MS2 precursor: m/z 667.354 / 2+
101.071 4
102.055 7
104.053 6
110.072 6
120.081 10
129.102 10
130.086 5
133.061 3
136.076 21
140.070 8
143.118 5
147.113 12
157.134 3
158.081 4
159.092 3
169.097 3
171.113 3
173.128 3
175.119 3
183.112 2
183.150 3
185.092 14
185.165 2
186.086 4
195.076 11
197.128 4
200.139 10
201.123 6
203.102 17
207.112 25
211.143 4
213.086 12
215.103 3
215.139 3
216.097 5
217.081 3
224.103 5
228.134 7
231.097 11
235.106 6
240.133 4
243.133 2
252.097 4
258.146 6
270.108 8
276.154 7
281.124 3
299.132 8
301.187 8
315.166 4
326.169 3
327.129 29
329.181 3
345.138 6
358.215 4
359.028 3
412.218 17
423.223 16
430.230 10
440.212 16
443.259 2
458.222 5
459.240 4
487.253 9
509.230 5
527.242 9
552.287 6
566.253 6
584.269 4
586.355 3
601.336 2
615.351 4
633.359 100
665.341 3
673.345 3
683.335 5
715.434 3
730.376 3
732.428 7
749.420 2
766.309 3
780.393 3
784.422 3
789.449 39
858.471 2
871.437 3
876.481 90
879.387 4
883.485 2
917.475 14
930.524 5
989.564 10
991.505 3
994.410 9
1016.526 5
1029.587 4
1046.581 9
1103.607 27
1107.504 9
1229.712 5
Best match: ETGGLSGVPLFEK
Certainty: 0.99
Modifications: none | Formula: C60H96N14O20 | Monoisotopic mass: 1332.6925 Da | Intensity explained: 63% | Cleavages seen: 10 of 12 | Stretches of unproven order: E1-T2, P9-L10
Fragment matches: y5 633.359, y8 876.481, y7 789.449, b4-H2O 327.129, y11 1103.607, a2 203.102, y3 423.223, b5-H2O 440.212, y1 147.113, b2-H2O 213.086, b2 231.097, y9 989.564, y1-H2O 129.102, immonium F 120.081, y8-NH3^2+ 430.230, b6-H2O 527.242, internal PLFE 487.253, y10 1046.581, b3-H2O 270.108, y2 276.154, y6 732.428, a1 102.055, internal GGL 228.134, internal LS 201.123, b4 345.138, y2-H2O 258.146, internal TGG 216.097, b5 458.222, internal GL-CO 143.118, b8-H2O 683.335, y1-NH3 130.086, y5-H2O 615.351, internal PL 211.143, b7-H2O 584.269, internal VP 197.128, internal GGLS 315.166, internal GL 171.113, internal LS-CO 173.128, internal PL-CO 183.150, internal TGGL 329.181, b9-H2O 780.393, y8-H2O 858.471, internal LS-H2O 183.112

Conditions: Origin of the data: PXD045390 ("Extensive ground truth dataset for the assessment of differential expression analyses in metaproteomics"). Digestion protease: trypsin. Instrument: Orbitrap Exploris 480, HCD.